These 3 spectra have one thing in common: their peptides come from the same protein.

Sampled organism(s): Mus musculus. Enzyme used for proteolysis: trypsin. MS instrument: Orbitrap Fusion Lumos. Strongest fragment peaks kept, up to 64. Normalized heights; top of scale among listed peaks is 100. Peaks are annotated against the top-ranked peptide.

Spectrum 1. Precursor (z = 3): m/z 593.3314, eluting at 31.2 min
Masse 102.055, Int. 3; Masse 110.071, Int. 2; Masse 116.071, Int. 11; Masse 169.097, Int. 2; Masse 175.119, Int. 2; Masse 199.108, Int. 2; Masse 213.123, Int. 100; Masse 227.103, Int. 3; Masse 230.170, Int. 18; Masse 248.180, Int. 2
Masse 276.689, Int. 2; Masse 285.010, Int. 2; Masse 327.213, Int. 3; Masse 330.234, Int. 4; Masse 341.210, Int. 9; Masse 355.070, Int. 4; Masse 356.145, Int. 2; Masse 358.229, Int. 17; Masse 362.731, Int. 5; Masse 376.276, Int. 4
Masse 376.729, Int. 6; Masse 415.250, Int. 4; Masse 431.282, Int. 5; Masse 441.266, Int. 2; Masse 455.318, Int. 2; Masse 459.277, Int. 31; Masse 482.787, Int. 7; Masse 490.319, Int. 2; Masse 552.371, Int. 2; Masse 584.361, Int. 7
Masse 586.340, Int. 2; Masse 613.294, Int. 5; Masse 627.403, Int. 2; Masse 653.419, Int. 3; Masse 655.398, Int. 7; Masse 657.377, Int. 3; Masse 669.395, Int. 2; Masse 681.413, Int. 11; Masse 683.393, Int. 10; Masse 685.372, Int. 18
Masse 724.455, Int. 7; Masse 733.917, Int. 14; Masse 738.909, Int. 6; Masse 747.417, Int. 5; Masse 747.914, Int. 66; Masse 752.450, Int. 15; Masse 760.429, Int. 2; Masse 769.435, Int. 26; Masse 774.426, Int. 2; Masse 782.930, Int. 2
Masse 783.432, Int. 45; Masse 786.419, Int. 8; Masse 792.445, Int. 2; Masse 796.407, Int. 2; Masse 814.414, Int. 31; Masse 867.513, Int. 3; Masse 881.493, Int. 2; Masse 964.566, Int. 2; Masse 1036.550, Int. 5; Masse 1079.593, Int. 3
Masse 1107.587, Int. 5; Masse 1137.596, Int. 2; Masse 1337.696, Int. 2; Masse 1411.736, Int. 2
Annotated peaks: 213.123 (y2) | 747.914 (b9++) | 783.432 (b10++) | 814.414 (b5) | 459.277 (b2) | 230.170 (cleaved tag) | 685.372 (b4) | 358.229 (b1) | 752.450 (y5-H2O) | 681.413 (int EPPK[TMT6plex]) | 116.071 (y1) | 683.393 (b8++) | 786.419 (a5) | 655.398 (int PK[TMT6plex]EA) | 482.787 (y7++) | 584.361 (int PK[TMT6plex]E) | 376.729 (y5-H2O++) | 738.909 (b9-H2O++) | 431.282 (a2) | 330.234 (a1) | 867.513 (y6) | 227.103 (int PE) | 657.377 (a4) | 102.055 (Imm-E) | 964.566 (y7) | 356.145 (int PEE) | 552.371 (int PPK[TMT6plex]) | 796.407 (b5-H2O) | 774.426 (b10-H2O++) | 441.266 (b2-H2O) | 455.318 (int PK[TMT6plex]) | 169.097 (int AP) | 199.108 (int TP)
Proposed peptide: [TMT6plex]-QTPEEPPK[TMT6plex]EAPP
How sure: 99%

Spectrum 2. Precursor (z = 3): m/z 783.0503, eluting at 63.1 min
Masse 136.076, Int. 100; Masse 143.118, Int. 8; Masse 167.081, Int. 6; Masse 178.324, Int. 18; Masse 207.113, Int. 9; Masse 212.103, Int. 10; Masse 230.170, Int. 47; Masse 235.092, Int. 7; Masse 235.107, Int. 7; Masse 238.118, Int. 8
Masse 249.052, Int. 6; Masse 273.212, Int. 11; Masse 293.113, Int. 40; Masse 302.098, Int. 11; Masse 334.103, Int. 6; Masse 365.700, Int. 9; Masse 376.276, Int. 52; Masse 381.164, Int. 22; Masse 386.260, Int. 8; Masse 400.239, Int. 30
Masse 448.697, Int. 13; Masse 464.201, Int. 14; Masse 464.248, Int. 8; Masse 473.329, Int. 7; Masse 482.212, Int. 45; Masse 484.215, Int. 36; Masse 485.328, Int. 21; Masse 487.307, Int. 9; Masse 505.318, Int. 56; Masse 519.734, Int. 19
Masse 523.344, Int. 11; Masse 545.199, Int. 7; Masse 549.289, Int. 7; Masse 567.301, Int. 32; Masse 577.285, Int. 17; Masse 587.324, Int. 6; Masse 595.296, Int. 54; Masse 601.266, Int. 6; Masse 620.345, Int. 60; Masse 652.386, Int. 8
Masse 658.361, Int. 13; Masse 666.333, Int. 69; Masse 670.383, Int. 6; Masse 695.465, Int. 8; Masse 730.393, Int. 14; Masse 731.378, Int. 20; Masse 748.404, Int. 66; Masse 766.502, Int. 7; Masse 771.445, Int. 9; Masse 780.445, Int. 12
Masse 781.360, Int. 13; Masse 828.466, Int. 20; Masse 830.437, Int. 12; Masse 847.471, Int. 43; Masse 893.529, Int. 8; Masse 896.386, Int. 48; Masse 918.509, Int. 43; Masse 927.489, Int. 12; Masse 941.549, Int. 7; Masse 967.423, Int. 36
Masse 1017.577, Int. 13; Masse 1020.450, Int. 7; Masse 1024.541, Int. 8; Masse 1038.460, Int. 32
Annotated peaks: 136.076 (Imm-Y) | 666.333 (b4) | 748.404 (y4) | 620.345 (y3) | 505.318 (y2) | 595.296 (b3) | 376.276 (y1) | 896.386 (b6) | 230.170 (cleaved tag) | 482.212 (b2) | 918.509 (y6) | 847.471 (y5) | 293.113 (int YE) | 967.423 (b7) | 1038.460 (b8) | 567.301 (a3) | 381.164 (b1) | 731.378 (y4-NH3) | 577.285 (b3-H2O) | 464.201 (b2-H2O) | 730.393 (y4-H2O) | 781.360 (b5) | 1017.577 (y7) | 302.098 (int ADD) | 365.700 (y4-H2O++) | 487.307 (y2-H2O) | 207.113 (int AY-CO) | 1020.450 (b8-H2O) | 235.107 (int AY)
Proposed peptide: [TMT6plex]-C[Trioxidation]TLADDAAYEVAVQDEK[TMT6plex]
How sure: 90%

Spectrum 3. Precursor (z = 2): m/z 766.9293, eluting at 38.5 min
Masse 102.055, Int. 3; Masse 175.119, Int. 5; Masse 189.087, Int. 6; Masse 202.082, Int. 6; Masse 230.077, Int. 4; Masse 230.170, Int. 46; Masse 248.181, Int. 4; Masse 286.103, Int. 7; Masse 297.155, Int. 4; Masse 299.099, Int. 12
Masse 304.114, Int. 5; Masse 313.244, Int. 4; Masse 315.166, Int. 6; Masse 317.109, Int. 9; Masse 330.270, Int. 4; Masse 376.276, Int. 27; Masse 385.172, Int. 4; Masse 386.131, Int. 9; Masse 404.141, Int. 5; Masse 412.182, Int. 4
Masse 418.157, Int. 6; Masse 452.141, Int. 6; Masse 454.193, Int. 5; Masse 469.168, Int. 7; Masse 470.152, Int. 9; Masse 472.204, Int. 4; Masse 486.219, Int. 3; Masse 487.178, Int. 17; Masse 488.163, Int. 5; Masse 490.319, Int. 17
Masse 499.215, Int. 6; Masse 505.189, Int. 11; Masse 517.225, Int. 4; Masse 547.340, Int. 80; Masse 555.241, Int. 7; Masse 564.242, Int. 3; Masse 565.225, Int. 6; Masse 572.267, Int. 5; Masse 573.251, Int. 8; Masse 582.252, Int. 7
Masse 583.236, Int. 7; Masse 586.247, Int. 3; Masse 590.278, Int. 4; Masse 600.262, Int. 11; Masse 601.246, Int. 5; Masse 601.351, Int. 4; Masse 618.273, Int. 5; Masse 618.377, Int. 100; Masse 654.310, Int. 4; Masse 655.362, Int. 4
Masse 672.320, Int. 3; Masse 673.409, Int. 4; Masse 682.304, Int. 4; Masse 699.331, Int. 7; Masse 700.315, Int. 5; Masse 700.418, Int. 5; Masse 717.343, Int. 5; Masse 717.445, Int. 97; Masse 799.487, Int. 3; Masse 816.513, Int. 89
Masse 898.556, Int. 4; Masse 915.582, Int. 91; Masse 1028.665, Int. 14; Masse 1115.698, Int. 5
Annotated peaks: 618.377 (y4) | 717.445 (y5) | 915.582 (y7) | 816.513 (y6) | 547.340 (y3) | 230.170 (cleaved tag) | 376.276 (y1) | 487.178 (b5-H2O) | 490.319 (y2) | 1028.665 (y8) | 299.099 (int SDN-H2O) | 600.262 (b6-H2O) | 505.189 (b5) | 317.109 (int SDN) | 286.103 (b3-H2O) | 699.331 (b7-H2O) | 418.157 (b4) | 315.166 (int NSI) | 202.082 (int NS) | 189.087 (b2) | 404.141 (int SDNS) | 700.315 (b7-NH3) | 1115.698 (y9) | 601.246 (b6-NH3) | 304.114 (b3) | 717.343 (b7) | 618.273 (b6) | 700.418 (y5-NH3) | 488.163 (b5-NH3) | 898.556 (y7-NH3) | 590.278 (a6) | 297.155 (int NSI-H2O) | 230.077 (int DN) | 601.351 (y4-NH3) | 799.487 (y6-NH3)
Proposed peptide: TSDNSIVVVAGNK[TMT6plex]
How sure: 99%

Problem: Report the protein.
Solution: Myosin-binding protein C, fast-type (Mybpc2, Q5XKE0).

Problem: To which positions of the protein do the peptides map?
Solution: QTPEEPPKEAPP (25-36), CTLADDAAYEVAVQDEK (313-329), TSDNSIVVVAGNK (544-556).

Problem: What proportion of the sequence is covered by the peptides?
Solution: The protein has 1136 residues and they cover 42 of them (4%).